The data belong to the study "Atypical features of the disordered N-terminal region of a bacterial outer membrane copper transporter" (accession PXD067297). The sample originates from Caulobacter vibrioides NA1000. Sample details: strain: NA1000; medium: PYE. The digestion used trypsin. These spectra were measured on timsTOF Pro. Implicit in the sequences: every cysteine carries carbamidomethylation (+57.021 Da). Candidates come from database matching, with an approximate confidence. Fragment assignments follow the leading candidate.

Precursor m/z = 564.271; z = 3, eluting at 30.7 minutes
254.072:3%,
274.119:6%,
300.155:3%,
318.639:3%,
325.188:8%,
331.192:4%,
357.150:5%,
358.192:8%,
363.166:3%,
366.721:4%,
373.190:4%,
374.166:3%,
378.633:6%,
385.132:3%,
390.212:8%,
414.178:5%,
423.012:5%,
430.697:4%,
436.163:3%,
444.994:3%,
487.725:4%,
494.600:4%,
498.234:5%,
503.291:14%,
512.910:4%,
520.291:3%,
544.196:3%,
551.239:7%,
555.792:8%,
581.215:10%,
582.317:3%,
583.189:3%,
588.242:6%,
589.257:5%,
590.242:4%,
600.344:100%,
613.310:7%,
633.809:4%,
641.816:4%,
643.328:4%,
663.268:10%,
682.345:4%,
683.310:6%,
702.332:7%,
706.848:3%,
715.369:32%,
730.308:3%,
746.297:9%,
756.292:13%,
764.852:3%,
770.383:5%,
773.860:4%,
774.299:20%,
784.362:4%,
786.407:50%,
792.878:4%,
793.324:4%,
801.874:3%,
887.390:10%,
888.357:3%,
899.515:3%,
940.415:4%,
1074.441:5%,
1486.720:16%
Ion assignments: 300.16 = internal-IAD | 325.19 = internal-PLN | 358.19 = y6^2 | 390.21 = y3 | 503.29 = y4 | 555.79 = y10-H2O^2 | 600.34 = y5 | 613.31 = y11-H2O^2 | 641.82 = y12-H2O^2 | 715.37 = y6 | 774.30 = b8-H2O | 786.41 = y7 | 801.87 = y15-NH3^2 | 887.39 = b9-H2O | 1074.44 = b11-NH3 | 1486.72 = y14-H2O
Call: ADGFGDTQIADPLNTR - 0.90
Modifications: none
Chemical formula: C71H111N21O27
Intensity explained: 57%
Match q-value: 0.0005
Organism: Caulobacter vibrioides
Neutral mass: 1689.791 Da
Peptide ends: one end was not made by the enzyme
Order taken from the database: A1-I9, N14-R16